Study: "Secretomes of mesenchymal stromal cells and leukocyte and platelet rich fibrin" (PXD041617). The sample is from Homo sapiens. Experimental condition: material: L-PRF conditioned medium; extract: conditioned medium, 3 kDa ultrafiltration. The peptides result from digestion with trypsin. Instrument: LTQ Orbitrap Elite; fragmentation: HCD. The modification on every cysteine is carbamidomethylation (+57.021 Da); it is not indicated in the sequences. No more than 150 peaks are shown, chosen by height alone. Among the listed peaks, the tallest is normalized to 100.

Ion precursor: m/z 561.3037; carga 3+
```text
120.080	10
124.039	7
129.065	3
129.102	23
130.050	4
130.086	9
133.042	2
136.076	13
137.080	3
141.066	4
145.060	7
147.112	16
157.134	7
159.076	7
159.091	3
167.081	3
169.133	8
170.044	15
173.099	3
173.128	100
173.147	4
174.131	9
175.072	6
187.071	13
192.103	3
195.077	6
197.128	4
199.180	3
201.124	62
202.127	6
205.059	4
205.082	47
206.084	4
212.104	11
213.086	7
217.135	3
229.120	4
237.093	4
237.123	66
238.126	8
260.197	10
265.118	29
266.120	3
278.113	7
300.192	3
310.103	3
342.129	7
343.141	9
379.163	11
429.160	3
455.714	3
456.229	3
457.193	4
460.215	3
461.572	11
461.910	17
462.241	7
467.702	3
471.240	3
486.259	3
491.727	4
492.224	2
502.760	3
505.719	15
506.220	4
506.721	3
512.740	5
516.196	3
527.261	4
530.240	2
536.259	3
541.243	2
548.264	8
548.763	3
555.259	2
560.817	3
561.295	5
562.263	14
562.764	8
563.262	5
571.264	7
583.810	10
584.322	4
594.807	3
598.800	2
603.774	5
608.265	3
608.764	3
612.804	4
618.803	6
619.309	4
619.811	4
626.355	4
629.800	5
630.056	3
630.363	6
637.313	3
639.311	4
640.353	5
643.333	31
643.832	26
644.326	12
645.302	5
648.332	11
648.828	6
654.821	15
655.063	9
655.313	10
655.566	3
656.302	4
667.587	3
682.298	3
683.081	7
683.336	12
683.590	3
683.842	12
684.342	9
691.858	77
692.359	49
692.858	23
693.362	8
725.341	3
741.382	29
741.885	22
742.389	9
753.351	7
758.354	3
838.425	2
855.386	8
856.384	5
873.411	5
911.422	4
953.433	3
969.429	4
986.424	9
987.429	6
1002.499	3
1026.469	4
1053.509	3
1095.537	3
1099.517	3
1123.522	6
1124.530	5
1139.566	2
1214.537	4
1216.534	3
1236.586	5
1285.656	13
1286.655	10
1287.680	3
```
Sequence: TVVPPSGREEPCLLK [very strong]
Theoretical neutral mass: 1680.8869 Da
Explained intensity: 39%
Backbone bonds with an ion: 8 of 14
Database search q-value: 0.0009
Source protein: Filamin-A (FLNA, P21333)
Location: 1986-2000
Neutral mass: 1680.889 Da
Order taken from the database: T1-V2, S6-E10, P11-C12
Assignments:
y1-H2O 129.10
y1-NH3 130.09
immonium C(cam) 133.04
y1 147.11
a2 173.13
a2 isotope 174.13
b2 201.12
b2 isotope 202.13
y2 260.20
b3 300.19
y12+++ 461.57
y12+++ isotope 461.91
y12+++ 2nd isotope 462.24
y10++ 594.81
y5 630.36
y11++ 643.33
y11++ isotope 643.83
b12++ 655.31
PSGREE internal 656.30
y12++ 691.86
y12++ isotope 692.36
y12++ 2nd isotope 692.86
y12++ 3rd isotope 693.36
y11 1285.66
y11 isotope 1286.66